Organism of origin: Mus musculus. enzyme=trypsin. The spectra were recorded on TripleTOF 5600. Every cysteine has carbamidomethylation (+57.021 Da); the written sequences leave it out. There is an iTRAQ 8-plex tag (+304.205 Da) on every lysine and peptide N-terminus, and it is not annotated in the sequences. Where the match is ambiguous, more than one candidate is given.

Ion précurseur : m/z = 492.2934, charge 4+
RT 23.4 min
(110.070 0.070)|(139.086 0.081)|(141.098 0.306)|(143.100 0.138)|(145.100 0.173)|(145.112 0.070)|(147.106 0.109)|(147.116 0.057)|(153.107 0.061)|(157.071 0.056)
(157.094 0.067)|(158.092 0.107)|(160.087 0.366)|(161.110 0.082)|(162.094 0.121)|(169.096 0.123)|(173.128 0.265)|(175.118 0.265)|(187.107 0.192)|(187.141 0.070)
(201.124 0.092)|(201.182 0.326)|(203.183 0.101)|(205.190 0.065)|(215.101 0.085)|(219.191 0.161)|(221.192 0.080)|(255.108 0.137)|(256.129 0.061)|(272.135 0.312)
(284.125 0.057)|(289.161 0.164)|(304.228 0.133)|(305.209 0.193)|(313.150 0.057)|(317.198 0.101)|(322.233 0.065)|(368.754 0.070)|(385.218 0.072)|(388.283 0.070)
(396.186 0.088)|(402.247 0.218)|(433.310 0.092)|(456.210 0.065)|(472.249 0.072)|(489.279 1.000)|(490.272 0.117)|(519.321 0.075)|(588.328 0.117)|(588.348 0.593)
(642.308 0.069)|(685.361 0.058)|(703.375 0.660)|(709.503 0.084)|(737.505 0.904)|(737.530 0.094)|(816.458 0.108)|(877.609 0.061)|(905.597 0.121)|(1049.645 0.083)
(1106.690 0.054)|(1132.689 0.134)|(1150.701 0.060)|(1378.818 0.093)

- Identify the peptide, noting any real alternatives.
  #1 KPASGTLDVSLNR: 0.99

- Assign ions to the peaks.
  175.118 -> y1, 289.161 -> y2, 402.247 -> y3, 489.279 -> y4, 588.348 -> y5, 703.375 -> y6, 816.458 -> y7, 737.505 -> b1, 905.597 -> b3, 1049.645 -> b5, 1150.701 -> b6, 1378.818 -> b8, 158.092 -> y1-NH3, 272.135 -> y2-NH3, 385.218 -> y3-NH3, 472.249 -> y4-NH3, 685.361 -> y6-H2O, 1132.689 -> b6-H2O, 877.609 -> a3, 169.096 -> PA internal, 173.128 -> SL-CO internal, 187.107 -> VS internal, 201.124 -> SL internal, 215.101 -> DV internal, 256.129 -> PAS internal, 313.150 -> PASG internal

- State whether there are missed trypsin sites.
  No missed sites.

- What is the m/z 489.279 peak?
  That's y4 at m/z 489.279, in other words the last 4 residues (SLNR), charge 1+.

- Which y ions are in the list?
  y1, y2, y3, y4, y5, y6 and y7.